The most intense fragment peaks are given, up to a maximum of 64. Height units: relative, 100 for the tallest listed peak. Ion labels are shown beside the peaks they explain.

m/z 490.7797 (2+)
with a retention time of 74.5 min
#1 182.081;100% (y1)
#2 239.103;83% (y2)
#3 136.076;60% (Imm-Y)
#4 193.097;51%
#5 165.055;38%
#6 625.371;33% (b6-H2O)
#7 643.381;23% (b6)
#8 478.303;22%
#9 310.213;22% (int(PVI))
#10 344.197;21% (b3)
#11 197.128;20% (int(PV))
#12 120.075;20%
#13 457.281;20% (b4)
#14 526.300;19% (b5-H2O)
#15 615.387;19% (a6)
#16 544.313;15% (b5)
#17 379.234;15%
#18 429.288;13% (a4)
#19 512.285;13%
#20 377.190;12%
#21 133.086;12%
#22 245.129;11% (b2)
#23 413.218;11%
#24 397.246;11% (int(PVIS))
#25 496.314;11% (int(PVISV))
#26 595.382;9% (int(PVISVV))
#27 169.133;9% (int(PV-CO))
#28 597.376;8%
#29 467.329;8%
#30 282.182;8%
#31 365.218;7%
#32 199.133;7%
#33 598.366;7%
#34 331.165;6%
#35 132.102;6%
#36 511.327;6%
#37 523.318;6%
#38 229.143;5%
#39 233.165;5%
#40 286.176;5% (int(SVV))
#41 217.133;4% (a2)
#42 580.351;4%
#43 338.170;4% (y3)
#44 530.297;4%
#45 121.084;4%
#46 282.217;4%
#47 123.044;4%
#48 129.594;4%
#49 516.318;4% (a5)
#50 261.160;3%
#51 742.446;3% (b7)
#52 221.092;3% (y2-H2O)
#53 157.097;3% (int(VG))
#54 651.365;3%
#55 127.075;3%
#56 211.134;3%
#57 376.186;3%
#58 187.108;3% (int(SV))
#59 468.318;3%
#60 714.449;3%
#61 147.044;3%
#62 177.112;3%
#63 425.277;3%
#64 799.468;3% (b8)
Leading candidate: FPVISVVGY
Confidence: almost certain, 99%
Mods: none
Chemical formula: C49H73N9O12
Backbone bonds with an ion: 7 of 8
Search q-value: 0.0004
Source protein: Putative GTP-binding protein 6 (GTPBP6, O43824)
Protein's organism: Homo sapiens
Precursor neutral mass: 979.545 Da
Order not fixed by the main ion series: F1-P2

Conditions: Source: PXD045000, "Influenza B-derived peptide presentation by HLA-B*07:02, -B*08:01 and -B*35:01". Source species: Homo sapiens. The peptides were analyzed without enzymatic digestion. Note that the instrument was Q Exactive.